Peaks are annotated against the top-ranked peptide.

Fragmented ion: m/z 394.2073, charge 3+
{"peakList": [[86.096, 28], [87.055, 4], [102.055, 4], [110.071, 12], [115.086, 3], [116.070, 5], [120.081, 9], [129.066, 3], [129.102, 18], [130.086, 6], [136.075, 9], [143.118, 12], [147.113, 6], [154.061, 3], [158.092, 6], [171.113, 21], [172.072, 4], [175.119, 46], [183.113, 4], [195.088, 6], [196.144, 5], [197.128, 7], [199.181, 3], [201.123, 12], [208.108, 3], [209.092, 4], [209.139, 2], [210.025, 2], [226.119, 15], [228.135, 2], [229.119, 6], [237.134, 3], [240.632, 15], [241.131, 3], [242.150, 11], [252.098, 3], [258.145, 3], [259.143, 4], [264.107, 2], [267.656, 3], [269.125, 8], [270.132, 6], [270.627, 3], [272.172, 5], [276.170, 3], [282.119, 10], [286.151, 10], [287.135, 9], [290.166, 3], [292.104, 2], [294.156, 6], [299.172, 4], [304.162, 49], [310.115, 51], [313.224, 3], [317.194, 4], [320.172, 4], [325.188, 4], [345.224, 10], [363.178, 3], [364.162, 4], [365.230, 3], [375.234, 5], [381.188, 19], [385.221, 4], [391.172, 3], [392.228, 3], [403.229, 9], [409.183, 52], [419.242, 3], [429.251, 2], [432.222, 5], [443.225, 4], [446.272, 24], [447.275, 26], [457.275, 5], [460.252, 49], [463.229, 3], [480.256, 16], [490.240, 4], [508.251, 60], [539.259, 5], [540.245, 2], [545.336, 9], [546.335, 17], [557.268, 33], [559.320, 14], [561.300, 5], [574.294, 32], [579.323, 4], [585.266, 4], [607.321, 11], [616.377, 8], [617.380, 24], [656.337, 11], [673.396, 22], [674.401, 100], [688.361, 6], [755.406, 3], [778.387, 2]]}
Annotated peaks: y1 +R at 175.119 | y2 +E at 304.162 | y3 +V at 403.229 | y4 +G at 460.252 | y5 +N at 574.294 | b3 +N(+0.98)GH at 310.115 | b4 +V at 409.183 | b5 +V at 508.251 | b6 +V at 607.321 | b8 +NG at 778.387 | y1-NH3 at 158.092 | y2-H2O at 286.151 | y2-NH3 at 287.135 | y3-H2O at 385.221 | y4-NH3 at 443.225 | y5-NH3 at 557.268 | y6-NH3 at 656.337 | y7-NH3 at 755.406 | b3-H2O at 292.104 | b4-H2O at 391.172 | b5-H2O at 490.240 | a3 at 282.119 | a4 at 381.188 | a5 at 480.256 | a6 at 579.323 | int NG at 172.072 | int GH at 195.088 | int VE-CO at 201.123 | int HV-CO at 209.139 | int VE at 229.119 | int HV at 237.134 | int GHV at 294.156 | imm N at 87.055 | imm E at 102.055 | imm H at 110.071
Top hit: N(+0.98)GHVVVNGVER, 0.95
Mods: deamidation on N1
Chemical formula: C49H81N17O17
Precursor error: +0.4 ppm
Bond coverage: 8 of 10
Precursor neutral mass: 1179.600 Da
Residues the ladder does not order: N1-H3

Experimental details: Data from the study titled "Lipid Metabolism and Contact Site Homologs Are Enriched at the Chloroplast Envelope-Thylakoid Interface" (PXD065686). Organism: Lathyrus oleraceus. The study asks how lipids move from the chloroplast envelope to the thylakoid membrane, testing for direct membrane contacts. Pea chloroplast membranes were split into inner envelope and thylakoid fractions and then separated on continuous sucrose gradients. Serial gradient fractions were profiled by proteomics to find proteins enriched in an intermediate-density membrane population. Proteins were cut into peptides with trypsin. Measurements were performed with Orbitrap Eclipse as the instrument.